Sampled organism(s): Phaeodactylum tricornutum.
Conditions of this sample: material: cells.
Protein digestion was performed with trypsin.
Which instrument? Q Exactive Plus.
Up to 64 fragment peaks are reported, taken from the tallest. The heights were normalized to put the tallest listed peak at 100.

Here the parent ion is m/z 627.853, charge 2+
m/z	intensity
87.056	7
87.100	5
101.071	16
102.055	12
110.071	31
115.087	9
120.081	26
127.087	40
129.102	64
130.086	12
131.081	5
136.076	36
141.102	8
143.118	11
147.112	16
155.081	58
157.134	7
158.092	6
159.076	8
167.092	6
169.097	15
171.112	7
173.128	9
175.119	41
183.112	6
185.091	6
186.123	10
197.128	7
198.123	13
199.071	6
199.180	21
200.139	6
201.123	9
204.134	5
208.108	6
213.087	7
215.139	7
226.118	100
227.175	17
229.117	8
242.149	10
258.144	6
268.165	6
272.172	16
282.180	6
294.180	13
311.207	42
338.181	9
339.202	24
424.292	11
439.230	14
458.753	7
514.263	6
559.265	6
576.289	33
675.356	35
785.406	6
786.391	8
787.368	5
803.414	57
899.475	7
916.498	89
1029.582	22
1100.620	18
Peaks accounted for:
175.119 → y(1) +R
338.181 → y(2) +Y
439.230 → y(3) +T
576.289 → y(4) +H
675.356 → y(5) +V
803.414 → y(6) +Q
916.498 → y(7) +L
458.753 → y(7)^2+
1029.582 → y(8) +I
1100.620 → y(9) +A
155.081 → b(2) +GP
226.118 → b(3) +A
339.202 → b(4) +I
158.092 → y(1)-17
559.265 → y(4)-17
785.406 → y(6)-18
786.391 → y(6)-17
899.475 → y(7)-17
208.108 → b(3)-18
127.087 → a(2)
198.123 → a(3)
311.207 → a(4)
141.102 → PA-28 internal
169.097 → PA internal
199.180 → IL-28 internal
227.175 → IL internal
242.149 → LQ internal
282.180 → PAI internal
101.071 → immonium Q
110.071 → immonium H
136.076 → immonium Y
ID: GPAILQVHTYR
Assignment confidence: high, 99%
Mods: none | Theoretical neutral mass: 1253.6881 Da | Cleavages seen: 9 of 10 | Protein's organism: Phaeodactylum tricornutum | Observed mass: 1253.691 Da | Residues the ladder does not order: G1-P2